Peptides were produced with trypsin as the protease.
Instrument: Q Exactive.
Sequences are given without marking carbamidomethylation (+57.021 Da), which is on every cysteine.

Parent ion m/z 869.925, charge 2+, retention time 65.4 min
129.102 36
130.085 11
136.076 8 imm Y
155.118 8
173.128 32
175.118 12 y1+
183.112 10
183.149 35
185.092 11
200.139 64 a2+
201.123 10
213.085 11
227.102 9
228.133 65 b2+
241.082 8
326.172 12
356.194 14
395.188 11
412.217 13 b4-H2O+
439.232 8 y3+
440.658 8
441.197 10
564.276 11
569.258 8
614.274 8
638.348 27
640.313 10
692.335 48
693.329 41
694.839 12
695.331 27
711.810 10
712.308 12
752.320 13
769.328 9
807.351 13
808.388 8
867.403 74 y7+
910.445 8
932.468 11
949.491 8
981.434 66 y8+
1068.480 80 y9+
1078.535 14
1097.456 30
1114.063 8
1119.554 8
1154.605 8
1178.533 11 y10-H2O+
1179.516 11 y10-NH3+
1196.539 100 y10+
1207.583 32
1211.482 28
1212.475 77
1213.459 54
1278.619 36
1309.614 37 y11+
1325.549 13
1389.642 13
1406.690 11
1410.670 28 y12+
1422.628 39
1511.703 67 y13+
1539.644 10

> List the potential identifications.
VQTTIQSNPMAETYR (99%)